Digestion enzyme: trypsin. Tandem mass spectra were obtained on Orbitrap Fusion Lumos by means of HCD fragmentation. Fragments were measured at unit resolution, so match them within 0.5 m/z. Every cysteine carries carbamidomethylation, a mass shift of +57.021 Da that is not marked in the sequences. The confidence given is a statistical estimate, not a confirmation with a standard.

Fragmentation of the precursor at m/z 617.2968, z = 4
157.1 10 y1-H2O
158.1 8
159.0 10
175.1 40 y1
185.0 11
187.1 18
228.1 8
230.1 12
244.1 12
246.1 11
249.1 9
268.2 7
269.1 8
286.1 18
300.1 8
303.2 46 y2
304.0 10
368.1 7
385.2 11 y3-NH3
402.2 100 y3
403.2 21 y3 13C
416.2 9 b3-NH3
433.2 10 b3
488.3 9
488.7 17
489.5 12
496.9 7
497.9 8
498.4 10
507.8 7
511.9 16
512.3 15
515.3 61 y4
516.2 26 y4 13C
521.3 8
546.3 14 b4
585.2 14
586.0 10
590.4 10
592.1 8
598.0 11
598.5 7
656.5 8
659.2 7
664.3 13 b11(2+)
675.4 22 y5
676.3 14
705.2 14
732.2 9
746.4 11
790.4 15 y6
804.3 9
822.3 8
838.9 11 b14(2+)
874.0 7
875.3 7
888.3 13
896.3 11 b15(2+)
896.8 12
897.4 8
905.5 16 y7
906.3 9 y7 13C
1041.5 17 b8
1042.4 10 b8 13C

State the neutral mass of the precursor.
(m/z − 1.00728) × 4 = 2465.158 Da.

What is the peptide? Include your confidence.
FERLPCTHKGTYADDCLVQR
ID confidence: secure

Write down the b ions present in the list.
b3, b4, b8, b11, b14 and b15.